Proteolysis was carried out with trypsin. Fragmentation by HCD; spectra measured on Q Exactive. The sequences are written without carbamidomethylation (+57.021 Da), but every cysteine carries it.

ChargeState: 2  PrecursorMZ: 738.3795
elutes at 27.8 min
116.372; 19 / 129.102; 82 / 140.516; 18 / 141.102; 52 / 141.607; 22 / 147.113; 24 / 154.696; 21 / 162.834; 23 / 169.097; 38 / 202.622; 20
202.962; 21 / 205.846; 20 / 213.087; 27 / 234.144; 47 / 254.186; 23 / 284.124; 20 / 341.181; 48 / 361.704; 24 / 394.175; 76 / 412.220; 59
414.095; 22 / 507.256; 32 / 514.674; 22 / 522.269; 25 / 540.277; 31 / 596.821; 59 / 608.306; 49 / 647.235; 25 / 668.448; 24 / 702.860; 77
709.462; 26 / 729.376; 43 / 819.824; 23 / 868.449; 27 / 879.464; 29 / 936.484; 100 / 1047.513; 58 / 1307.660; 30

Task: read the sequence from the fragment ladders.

Precursor: m/z 738.3795; charge: 2+; neutral mass: 1474.744 Da.

y series, read from the C-terminus, starting from water plus a proton (19.018):
y1 147.113: +128.095 = K
y2 234.144: +87.031 = S
y3 394.175: +160.031 = C(+57.02)
y4 507.256: +113.081 = L/I
y5 608.306: +101.050 = T
y(n) 879.464: +271.158 = a gap (residues unknown)
y(n) 936.484: +57.020 = G
y(n) 1307.660: +371.176 = a gap (residues unknown)
The gap from the last y ion to the whole peptide (MH+) is 168.09, which corresponds to maybe A + P; order not shown

The b ladder begins at 1.007 (a proton) and is read from the N-terminus:
b2 169.097: +168.090 = maybe A + P; order not shown
b3 284.124: +115.027 = D
b4 412.220: +128.096 = K
b5 540.277: +128.057 = Q
b(n) 868.449: +328.172 = a gap (residues unknown)

Putting the steps together: (168.090 Da)DKQG(271.158 Da)TLCSK. This is not a full sequence. L stands for leucine or isoleucine, which have the same mass.

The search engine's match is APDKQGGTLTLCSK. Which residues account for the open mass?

168.090: AP, 168.090 by calculation
271.158: GTL, 271.153 by calculation
Its calculated mass is 1474.745 Da, and the precursor gives 1474.744.

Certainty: 99%
Peak identities: y1-18 (129.102); a2 (141.102); y1 (147.113); b2 (169.097); int. PD (213.087); y2 (234.144); b3 (284.124); int. PDK (341.181); y3 (394.175); b4 (412.220); y4 (507.256); b5-18 (522.269); b5 (540.277); y11^2+ (596.821); y5 (608.306); y13^2+ (702.860); precursor-18^2+ (729.376); b9 (868.449); y8 (879.464); y9 (936.484); y10-17 (1047.513); y12 (1307.660)